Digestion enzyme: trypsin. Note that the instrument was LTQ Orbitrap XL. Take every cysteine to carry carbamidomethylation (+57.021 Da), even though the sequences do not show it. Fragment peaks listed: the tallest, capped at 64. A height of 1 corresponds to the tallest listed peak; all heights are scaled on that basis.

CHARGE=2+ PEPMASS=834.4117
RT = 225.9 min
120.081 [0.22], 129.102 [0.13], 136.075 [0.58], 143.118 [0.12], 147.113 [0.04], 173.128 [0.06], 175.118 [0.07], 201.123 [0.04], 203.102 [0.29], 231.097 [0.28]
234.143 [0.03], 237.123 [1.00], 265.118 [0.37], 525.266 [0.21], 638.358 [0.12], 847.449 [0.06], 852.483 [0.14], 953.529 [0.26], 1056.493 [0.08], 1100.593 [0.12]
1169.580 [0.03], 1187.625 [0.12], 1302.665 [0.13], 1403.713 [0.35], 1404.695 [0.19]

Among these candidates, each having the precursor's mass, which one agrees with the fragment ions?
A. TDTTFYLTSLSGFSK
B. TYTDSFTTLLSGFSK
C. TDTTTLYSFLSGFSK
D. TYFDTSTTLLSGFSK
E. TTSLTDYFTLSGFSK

B
In terms of matched b and y ions, the counts are 4 for A, 11 for B, 4 for C, 8 for D and 5 for E.

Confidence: near certain, 99%
Fragment annotation: 120.081 immonium F, 129.102 y1-H2O, 136.075 immonium Y, 147.113 y1, 173.128 internal LS-CO, 201.123 internal LS, 203.102 internal TT, 234.143 y2, 237.123 a2, 265.118 b2, 525.266 y5, 638.358 y6, 852.483 y8, 953.529 y9, 1100.593 y10, 1187.625 y11, 1302.665 y12, 1403.713 y13